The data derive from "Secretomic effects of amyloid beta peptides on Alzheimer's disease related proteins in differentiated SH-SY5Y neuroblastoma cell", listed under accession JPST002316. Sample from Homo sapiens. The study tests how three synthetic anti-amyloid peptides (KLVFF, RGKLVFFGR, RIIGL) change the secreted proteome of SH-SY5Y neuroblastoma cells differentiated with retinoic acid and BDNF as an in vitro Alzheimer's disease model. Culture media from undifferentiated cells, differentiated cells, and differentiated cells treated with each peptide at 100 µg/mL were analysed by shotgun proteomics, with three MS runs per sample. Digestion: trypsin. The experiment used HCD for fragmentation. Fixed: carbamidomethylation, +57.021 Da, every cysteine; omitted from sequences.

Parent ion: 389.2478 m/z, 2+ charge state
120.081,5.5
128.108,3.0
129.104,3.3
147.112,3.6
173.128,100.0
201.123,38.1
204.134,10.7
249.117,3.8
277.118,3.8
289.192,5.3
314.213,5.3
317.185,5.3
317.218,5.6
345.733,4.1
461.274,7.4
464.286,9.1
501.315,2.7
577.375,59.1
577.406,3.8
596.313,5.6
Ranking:
- SIIFLGK (probable, 85%)
- SILFLGK (outside chance, 15%)
Mods: none; Molecular formula: C38H64N8O9; Precursor mass error: +1.8 ppm; Intensity explained: 90%; Bond coverage: 6 of 6; Residues the ladder does not order: none
Labelled peaks under the best match:
Imm-F 120.081
y1-H2O+ 129.104
y1+ 147.112
a2+ 173.128
b2+ 201.123
y2+ 204.134
y5++ 289.192
b3+ 314.213
y3+ 317.218
y6++ 345.733
b4+ 461.274
y4+ 464.286
y5+ 577.375